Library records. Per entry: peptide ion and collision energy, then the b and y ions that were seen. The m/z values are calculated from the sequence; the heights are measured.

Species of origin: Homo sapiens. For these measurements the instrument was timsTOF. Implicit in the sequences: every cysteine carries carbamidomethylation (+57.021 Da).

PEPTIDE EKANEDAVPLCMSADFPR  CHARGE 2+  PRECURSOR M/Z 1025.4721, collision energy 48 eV
Ion at 329.182, int. 1000 b3;
Ion at 419.240, int. 883 y3;
Ion at 572.267, int. 372 b5;
Ion at 692.336, int. 862 y6;
Ion at 758.332, int. 223 b7;
Ion at 857.400, int. 489 b8;
Ion at 954.453, int. 575 b9;
Ion at 983.407, int. 660 y8;
Ion at 1193.544, int. 575 y10

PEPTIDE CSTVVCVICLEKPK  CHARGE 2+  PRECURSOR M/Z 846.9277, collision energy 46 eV
Ion at 244.166, int. 542 y2;
Ion at 349.118, int. 1000 b3;
Ion at 372.261, int. 521 y3;
Ion at 448.186, int. 635 b4;
Ion at 501.303, int. 771 y4;
Ion at 547.254, int. 927 b5;
Ion at 614.387, int. 188 y5;
Ion at 707.285, int. 104 b6;
Ion at 774.418, int. 281 y6;
Ion at 887.502, int. 646 y7;
Ion at 919.438, int. 344 b8;
Ion at 986.570, int. 969 y8;
Ion at 1146.601, int. 917 y9;
Ion at 1245.669, int. 490 y10;
Ion at 1321.595, int. 875 b11;
Ion at 1344.738, int. 104 y11;
Ion at 1445.786, int. 396 y12

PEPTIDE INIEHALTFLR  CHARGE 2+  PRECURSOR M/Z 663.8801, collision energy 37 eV
Ion at 341.218, int. 1000 b3;
Ion at 435.271, int. 797 y3;
Ion at 536.319, int. 496 y4;
Ion at 607.320, int. 309 b5;
Ion at 649.403, int. 708 y5;
Ion at 678.357, int. 667 b6;
Ion at 720.440, int. 561 y6;
Ion at 857.499, int. 439 y7;
Ion at 986.542, int. 626 y8;
Ion at 1099.626, int. 268 y9

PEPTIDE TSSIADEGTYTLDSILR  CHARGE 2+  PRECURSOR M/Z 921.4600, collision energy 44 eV
Ion at 575.267, int. 973 b6;
Ion at 603.346, int. 562 y5;
Ion at 817.478, int. 644 y7;
Ion at 980.541, int. 712 y8;
Ion at 1081.589, int. 1000 y9;
Ion at 1138.610, int. 945 y10;
Ion at 1267.653, int. 123 y11

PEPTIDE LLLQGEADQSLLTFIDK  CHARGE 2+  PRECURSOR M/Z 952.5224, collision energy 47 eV
Ion at 227.175, int. 187 b2;
Ion at 262.140, int. 300 y2;
Ion at 340.259, int. 148 b3;
Ion at 375.224, int. 171 y3;
Ion at 468.318, int. 150 b4;
Ion at 522.292, int. 255 y4;
Ion at 525.340, int. 272 b5;
Ion at 623.340, int. 1000 y5;
Ion at 654.382, int. 197 b6;
Ion at 725.419, int. 164 b7;
Ion at 736.424, int. 440 y6;
Ion at 840.446, int. 447 b8;
Ion at 849.508, int. 110 y7;
Ion at 936.540, int. 323 y8;
Ion at 968.505, int. 180 b9;
Ion at 1055.537, int. 148 b10;
Ion at 1064.599, int. 73 y9;
Ion at 1168.621, int. 112 b11;
Ion at 1179.626, int. 335 y10;
Ion at 1250.663, int. 150 y11;
Ion at 1379.705, int. 229 y12;
Ion at 1382.753, int. 89 b13;
Ion at 1436.727, int. 183 y13;
Ion at 1564.785, int. 206 y14

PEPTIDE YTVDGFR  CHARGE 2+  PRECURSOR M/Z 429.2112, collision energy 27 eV
Ion at 265.118, int. 342 b2;
Ion at 379.209, int. 631 y3;
Ion at 494.236, int. 899 y4;
Ion at 593.304, int. 1000 y5;
Ion at 694.352, int. 530 y6

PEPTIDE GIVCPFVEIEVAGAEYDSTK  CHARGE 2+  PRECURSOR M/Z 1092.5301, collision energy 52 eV
Ion at 335.193, int. 833 y3;
Ion at 430.212, int. 300 b4;
Ion at 450.219, int. 889 y4;
Ion at 613.283, int. 778 y5;
Ion at 674.333, int. 500 b6;
Ion at 742.325, int. 300 y6;
Ion at 773.401, int. 1000 b7;
Ion at 813.362, int. 600 y7;
Ion at 870.384, int. 589 y8;
Ion at 902.444, int. 267 b8;
Ion at 941.421, int. 656 y9;
Ion at 1015.528, int. 522 b9;
Ion at 1040.490, int. 533 y10;
Ion at 1169.532, int. 522 y11;
Ion at 1282.616, int. 211 y12;
Ion at 1411.659, int. 889 y13;
Ion at 1442.735, int. 822 b14